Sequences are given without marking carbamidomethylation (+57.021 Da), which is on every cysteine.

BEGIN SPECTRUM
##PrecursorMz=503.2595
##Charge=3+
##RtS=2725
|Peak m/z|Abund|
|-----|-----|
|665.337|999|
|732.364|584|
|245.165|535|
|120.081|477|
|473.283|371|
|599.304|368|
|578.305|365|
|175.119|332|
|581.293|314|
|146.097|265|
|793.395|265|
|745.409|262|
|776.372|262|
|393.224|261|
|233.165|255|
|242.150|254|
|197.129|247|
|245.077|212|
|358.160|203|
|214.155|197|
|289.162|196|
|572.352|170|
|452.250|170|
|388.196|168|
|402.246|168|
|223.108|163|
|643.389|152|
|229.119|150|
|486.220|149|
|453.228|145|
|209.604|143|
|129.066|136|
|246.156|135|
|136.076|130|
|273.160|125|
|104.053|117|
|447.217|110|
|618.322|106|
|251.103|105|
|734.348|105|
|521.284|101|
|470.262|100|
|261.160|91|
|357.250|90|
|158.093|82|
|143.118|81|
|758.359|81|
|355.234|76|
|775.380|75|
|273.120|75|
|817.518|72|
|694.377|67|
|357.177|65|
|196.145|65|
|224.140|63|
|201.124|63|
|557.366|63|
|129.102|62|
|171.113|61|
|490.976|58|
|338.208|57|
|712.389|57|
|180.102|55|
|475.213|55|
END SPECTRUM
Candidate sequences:
1. SYLQNQMAVALGGR: near certain, 99%
Molecular formula: C64H106N20O20S; Theoretical neutral mass: 1506.7613 Da; Bonds covered: 8 of 13; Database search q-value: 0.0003; Protein: ATP-dependent zinc metalloprotease FtsH 3 (ftsH3, P72991); Taxon: Synechocystis sp.; Measured neutral mass: 1506.757 Da; Residues the ladder does not order: S1-Y2, L3-Q6
Marked peaks: 104.053 [imm(M)], 136.076 [imm(Y)], 158.093 [y1-NH3], 175.119 [y1], 223.108 [a2], 251.103 [b2], 289.162 [y3], 402.246 [y4], 473.283 [y5], 572.352 [y6], 643.389 [y7], 734.348 [b6]

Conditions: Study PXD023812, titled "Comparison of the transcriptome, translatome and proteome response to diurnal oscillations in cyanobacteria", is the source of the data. The sample material stems from Synechocystis sp. PCC 6803 substr. GT-I. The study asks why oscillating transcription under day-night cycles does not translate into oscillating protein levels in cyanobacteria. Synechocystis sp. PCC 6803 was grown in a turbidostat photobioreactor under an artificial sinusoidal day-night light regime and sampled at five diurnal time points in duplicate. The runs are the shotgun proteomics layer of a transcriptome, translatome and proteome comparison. Bead-beating lysis in 8 M urea/TEAB, DTT/CAA reduction-alkylation, Lys-C then trypsin digestion, C18 Sep-Pak cleanup; nanoLC on 50 cm C18 column, 90 min gradient, Q Exactive HF data-dependent Top 8 acquisition. Sample details: strain: PCC 6803 substrain GT-I; material: cells; medium: BG-11; setting: turbidostat photobioreactor, artificial day-night light regime, 7% CO2. The protease used was trypsin. Fragmentation by HCD; spectra measured on Q Exactive HF.